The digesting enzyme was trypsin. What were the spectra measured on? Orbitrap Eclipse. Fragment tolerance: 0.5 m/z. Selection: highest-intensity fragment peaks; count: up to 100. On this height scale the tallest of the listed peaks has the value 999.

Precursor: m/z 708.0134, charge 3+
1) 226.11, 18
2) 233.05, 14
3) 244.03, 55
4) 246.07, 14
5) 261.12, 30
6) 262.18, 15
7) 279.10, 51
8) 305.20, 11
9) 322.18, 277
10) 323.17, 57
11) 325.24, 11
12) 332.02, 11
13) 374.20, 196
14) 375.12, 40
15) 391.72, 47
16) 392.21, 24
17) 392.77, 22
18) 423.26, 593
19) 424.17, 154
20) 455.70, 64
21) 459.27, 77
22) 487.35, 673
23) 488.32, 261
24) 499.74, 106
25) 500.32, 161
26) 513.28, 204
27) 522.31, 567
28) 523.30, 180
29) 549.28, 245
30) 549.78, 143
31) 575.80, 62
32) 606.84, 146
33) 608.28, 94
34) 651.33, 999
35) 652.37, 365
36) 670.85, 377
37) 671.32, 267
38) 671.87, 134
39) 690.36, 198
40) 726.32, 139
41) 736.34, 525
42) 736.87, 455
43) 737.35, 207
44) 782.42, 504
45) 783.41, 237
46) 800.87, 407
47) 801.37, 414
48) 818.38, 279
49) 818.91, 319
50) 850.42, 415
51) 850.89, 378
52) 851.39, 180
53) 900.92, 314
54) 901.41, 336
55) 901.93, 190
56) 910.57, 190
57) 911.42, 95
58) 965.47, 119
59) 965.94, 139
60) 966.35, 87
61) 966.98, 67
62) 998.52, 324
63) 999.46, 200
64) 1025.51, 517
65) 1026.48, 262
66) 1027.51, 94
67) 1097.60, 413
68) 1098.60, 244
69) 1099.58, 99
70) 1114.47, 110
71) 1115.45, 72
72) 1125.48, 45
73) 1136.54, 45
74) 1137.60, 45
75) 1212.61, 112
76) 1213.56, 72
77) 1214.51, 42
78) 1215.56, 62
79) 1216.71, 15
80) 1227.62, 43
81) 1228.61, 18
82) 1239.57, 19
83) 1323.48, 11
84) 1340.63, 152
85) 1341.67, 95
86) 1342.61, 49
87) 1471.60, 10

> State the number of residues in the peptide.
The peptide is 18 residues long.

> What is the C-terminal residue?
Arginine (R)

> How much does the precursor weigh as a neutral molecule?
Subtract 1.00728 from the m/z and multiply the result by 3: 2121.018 Da.

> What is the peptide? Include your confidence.
IPYLPGQNDVDQMEVTFR
Match confidence: 99%

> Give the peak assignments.
322.18: y2, 423.26: y3, 522.31: y4, 651.33: y5, 782.42: y6, 391.72: y6++, 910.57: y7, 455.70: y7++, 1025.51: y8, 513.28: y8++, 1239.57: y10, 818.38: y14++, 374.20: b3, 487.35: b4, 998.52: b9, 499.74: b9++, 1097.60: b10, 549.28: b10++, 1212.61: b11, 606.84: b11++, 1340.63: b12, 670.85: b12++, 736.34: b13++, 800.87: b14++, 850.42: b15++, 901.41: b16++, 965.47: b17-H2O++, 459.27: a4, 375.12: b3 iso1, 424.17: y3 iso1, 488.32: b4 iso1, 523.30: y4 iso1, 652.37: y5 iso1, 783.41: y6 iso1, 911.42: y7 iso1, 999.46: b9 iso1, 1026.48: y8 iso1, 1098.60: b10 iso1, 1213.56: b11 iso1, 1341.67: b12 iso1

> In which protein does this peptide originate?
Serine/threonine-protein kinase KIN28 (KIN28, P06242), residues 202 to 219.